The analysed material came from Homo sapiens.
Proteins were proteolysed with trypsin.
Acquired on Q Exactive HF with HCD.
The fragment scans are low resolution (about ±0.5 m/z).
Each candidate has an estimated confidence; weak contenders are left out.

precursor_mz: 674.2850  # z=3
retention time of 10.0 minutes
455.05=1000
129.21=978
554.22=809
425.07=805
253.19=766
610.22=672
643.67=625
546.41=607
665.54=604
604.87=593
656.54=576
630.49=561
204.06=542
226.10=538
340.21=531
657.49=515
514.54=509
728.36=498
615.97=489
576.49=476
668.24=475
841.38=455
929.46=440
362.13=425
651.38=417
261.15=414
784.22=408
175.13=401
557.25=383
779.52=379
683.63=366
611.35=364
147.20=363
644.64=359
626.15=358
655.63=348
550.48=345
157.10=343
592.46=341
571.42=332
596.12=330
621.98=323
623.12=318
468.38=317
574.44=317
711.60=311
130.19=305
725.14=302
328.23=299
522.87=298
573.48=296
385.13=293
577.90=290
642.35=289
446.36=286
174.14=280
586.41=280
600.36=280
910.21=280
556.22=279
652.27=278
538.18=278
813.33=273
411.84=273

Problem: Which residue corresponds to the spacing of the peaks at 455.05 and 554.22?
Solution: Here the gap is 99.17, a match for valine (V) with its residue mass of 99.07.

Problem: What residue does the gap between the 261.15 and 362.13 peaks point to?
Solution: The spacing of 100.98 matches threonine (T), whose residue mass is 101.05.

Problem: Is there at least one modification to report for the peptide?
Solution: Yep: carbamidomethylation on C10.

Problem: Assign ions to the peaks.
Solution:
mz,ion
147.20,y1
261.15,y2
362.13,y3
728.36,y6
522.87,y13^3+
841.38,y14^2+
910.21,y15^2+
340.21,b3
455.05,b4
554.22,b5
446.36,y4-17
175.13,a2

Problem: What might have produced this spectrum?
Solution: SDHDVEESPC[Carbamidomethyl]HHQTTNK
Assignment confidence: confident, 99%

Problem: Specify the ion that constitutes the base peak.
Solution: mz=455.05; ion=b4; description=the first 4 residues (SDHD), charge 1+

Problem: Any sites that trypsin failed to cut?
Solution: None present.